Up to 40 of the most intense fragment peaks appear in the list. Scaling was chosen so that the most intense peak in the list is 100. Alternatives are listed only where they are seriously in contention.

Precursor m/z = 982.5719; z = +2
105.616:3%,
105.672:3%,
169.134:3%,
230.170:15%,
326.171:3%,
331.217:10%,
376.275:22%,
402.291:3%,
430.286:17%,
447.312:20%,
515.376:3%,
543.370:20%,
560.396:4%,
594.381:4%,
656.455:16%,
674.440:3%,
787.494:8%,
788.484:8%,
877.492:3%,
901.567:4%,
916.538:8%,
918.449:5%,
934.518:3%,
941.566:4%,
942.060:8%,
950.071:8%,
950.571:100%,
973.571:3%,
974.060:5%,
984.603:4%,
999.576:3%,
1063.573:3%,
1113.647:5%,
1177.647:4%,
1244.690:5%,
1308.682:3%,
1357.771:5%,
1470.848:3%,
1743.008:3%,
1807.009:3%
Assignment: (tmt)-TVILMEM(ox)INNIAK(tmt) - 99%
Mods: a TMT 6/10/11-plex tag on the N-terminus, oxidation on M7 and a TMT 6/10/11-plex tag on K13
Molecular formula: C81[13C]8H156N18[15N]2O24S2
Calculated mass: 1963.1252 Da
Cleavages seen: 12 of 12
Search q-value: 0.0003
From protein: ATP synthase subunit beta (atpD, A0A6P1ZNR4)
Protein positions: 163-175
Protein's organism: Oceanidesulfovibrio marinus
Peak annotations: 376.275 (y1); 447.312 (y2); 560.396 (y3); 674.440 (y4); 788.484 (y5); 901.567 (y6); 1177.647 (y8); 1308.682 (y9); 331.217 (b1); 430.286 (b2); 543.370 (b3); 656.455 (b4); 787.494 (b5); 916.538 (b6); 1063.573 (b7); 984.603 (y7-CH4SO); 1113.647 (y8-CH4SO); 1244.690 (y9-CH4SO); 1357.771 (y10-CH4SO); 1470.848 (y11-CH4SO); 999.576 (b7-CH4SO); 402.291 (a2); 515.376 (a3); 950.571 (precursor-CH4SO^2+); 973.571 (precursor-H2O^2+); 974.060 (precursor-NH3^2+); 230.170 (whole tag)

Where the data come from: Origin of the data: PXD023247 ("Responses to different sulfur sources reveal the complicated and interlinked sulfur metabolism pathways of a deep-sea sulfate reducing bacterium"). The analysed material came from Oceanidesulfovibrio marinus. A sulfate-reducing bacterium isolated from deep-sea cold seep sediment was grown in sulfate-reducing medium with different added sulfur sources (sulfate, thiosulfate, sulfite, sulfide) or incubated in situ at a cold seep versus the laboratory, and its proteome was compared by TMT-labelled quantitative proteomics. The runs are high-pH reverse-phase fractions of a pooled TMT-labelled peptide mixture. The sample: run type: fraction series; strain: CS1; material: cells. Cleavage enzyme: trypsin. Spectra from Q Exactive Plus, fragmentation method HCD.